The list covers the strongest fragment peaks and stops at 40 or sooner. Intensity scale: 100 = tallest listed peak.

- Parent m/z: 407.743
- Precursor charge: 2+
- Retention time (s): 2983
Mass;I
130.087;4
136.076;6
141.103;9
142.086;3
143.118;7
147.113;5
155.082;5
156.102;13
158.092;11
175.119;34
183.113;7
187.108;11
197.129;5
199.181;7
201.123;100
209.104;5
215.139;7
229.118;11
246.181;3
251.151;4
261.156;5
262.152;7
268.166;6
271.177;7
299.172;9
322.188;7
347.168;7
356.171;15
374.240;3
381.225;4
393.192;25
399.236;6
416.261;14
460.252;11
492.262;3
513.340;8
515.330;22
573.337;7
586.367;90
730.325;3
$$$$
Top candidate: DIAVQIR [90%]
Modifications: none; Chemical formula: C35H63N11O11; Monoisotopic mass: 813.4709 Da; Intensity explained: 58%; Backbone bonds with an ion: 4 of 6; Organism: Cajanus cajan; Order taken from the database: D1-I2, Q5-I6
Assignments:
158.092 → y1-NH3+
175.119 → y1+
201.123 → a2+
229.118 → b2+
271.177 → y2-NH3+
299.172 → int. AVQ
416.261 → y3+
515.330 → y4+
586.367 → y5+

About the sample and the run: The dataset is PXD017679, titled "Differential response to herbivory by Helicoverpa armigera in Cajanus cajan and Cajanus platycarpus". The biological material was derived from Cajanus cajan. Sample conditions: material: leaf. Proteins were subjected to digestion with trypsin. Acquisition instrument: Q Exactive HF.